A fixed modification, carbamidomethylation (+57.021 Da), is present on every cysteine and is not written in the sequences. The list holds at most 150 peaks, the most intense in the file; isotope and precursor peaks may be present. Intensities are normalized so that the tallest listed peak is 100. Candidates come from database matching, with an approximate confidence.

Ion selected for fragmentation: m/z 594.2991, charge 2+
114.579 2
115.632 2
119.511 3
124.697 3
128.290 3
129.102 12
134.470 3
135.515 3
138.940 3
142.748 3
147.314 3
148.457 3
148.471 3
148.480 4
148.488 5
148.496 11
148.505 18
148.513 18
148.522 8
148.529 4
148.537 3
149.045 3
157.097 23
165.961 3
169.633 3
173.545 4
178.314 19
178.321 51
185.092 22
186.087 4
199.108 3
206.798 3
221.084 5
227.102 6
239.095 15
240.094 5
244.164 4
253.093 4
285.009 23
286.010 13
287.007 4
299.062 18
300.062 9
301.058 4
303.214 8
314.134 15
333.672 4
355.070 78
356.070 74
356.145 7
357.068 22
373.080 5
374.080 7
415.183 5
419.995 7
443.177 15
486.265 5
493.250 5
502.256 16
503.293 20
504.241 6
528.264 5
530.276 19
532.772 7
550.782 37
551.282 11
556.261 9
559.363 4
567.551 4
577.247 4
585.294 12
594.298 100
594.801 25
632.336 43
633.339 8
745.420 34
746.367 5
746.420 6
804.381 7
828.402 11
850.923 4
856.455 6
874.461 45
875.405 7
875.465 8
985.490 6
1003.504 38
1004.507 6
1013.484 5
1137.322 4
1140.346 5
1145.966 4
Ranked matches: {"SPEEIEAERK": 0.99}
Molecular formula: C49H82N14O20
Intensity explained: 48%
Backbone bonds with an ion: 7 of 9
Measured neutral mass: 1186.584 Da
Order not fixed by the main ion series: A7-E8, R9-K10
Identified fragments: 303.214 = y2, 503.293 = y4, 632.336 = y5, 745.420 = y6, 874.461 = y7, 1003.504 = y8, 502.256 = y8(2+), 550.782 = y9(2+), 185.092 = b2, 314.134 = b3, 443.177 = b4, 556.261 = b5, 129.102 = y1-H2O, 486.265 = y4-NH3, 856.455 = y7-H2O, 985.490 = y8-H2O, 493.250 = y8-H2O(2+), 157.097 = a2, 415.183 = a4, 528.264 = a5, 585.294 = parent-H2O(2+), 594.298 = parent(2+), 199.108 = PE-CO internal, 227.102 = PE internal, 356.145 = PEE internal, 551.282 = y9(2+) iso1, 594.801 = parent(2+) iso1, 633.339 = y5 iso1, 746.420 = y6 iso1, 875.465 = y7 iso1, 1004.507 = y8 iso1

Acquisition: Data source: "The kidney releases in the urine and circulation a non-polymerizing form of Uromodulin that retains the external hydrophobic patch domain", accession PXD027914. Sample conditions: organism: Homo sapiens; method: Orbitrap Fusion Lumos, trypsin digest, EThcD. Proteins were proteolysed with trypsin. Peptide fragmentation: HCD.